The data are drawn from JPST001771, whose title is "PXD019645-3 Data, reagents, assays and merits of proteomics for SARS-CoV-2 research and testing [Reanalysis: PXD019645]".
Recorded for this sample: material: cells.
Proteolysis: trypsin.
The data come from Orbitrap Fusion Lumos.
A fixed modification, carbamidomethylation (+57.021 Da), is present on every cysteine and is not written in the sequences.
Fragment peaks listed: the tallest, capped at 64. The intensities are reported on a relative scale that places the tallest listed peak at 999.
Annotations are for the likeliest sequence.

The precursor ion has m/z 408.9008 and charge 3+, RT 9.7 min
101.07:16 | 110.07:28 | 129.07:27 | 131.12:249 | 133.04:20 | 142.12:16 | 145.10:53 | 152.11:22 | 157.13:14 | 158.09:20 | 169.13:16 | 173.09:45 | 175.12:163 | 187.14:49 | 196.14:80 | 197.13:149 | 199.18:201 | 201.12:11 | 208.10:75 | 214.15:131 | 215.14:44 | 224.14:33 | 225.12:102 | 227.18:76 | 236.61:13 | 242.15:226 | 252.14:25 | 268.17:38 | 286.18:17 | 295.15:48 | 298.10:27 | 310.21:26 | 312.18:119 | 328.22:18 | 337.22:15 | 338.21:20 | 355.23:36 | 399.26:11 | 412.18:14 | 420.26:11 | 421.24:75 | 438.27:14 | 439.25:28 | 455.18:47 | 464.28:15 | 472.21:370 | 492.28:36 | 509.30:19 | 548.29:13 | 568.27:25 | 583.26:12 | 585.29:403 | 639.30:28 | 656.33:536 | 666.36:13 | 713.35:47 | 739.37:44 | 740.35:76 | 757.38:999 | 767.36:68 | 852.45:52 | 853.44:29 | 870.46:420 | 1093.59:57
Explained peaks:
101.07: imm(Q)
110.07: imm(H)
133.04: imm(C(cam))
145.10: int. TA-CO
158.09: y(1)-NH3
173.09: int. TA
175.12: y(1)
187.14: int. LT-CO
197.13: int. LT-H2O
199.18: int. IL-CO
214.15: a(2)
215.14: int. LT
224.14: b(2)-H2O
225.12: b(2)-NH3
227.18: int. IL
236.61: y(3) 2+
242.15: b(2)
268.17: int. LTA-H2O
286.18: int. LTA
295.15: y(2)-NH3
298.10: int. CH
310.21: int. ILT-H2O
312.18: y(2)
328.22: int. ILT
337.22: b(3)-H2O
338.21: b(3)-NH3
355.23: b(3)
399.26: int. ILTA
455.18: y(3)-NH3
472.21: y(3)
568.27: y(4)-NH3
585.29: y(4)
639.30: y(5)-NH3
656.33: y(5)
739.37: y(6)-H2O
740.35: y(6)-NH3
757.38: y(6)
852.45: y(7)-H2O
853.44: y(7)-NH3
870.46: y(7)
1093.59: y(9)-H2O
Peptide: LQILTALCHR (near certain)
Modifications: only the fixed ones
Monoisotopic mass: 1223.6809 Da
Measured neutral mass: 1223.681 Da